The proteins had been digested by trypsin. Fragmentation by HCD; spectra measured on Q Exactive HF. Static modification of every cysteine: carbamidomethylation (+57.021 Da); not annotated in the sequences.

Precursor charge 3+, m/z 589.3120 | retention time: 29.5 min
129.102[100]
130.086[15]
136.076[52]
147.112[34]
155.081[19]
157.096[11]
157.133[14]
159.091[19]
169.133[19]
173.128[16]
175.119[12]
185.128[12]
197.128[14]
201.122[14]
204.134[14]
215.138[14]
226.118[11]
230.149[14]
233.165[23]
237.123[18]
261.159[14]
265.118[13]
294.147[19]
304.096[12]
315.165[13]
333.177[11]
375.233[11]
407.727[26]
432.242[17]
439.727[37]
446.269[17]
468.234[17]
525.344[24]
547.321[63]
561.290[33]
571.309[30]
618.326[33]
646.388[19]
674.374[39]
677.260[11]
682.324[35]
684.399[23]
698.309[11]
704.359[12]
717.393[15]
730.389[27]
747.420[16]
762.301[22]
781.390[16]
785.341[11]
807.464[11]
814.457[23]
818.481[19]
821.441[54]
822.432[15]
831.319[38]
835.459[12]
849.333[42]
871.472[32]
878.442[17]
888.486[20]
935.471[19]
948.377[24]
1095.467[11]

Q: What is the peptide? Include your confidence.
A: IAKEEIFGPVM(ox)QIM(ox)K
Conf.: very high, 99%

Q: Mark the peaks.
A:
  129.102 y1-H2O
  130.086 y1-NH3
  147.112 y1
  157.133 a2
  185.128 b2
  230.149 y2-CH4SO
  294.147 y2
  407.727 b7-NH3^2
  439.727 y7^2
  468.234 y8^2
  571.309 b5
  618.326 y5-CH4SO
  682.324 y5
  684.399 b6
  717.393 y6-CH4SO
  781.390 y6
  871.472 b8-NH3
  878.442 y7
  888.486 b8
  935.471 y8
Apparently also in the isolation window: M(ox)REVDDSVFIEVEGK/3 at m/z 590.29, with y2 204.134, y3 333.177, y4 432.242, y5 561.290, y6 674.374, b6 762.301, y7 821.441, b7 849.333, b9 1095.467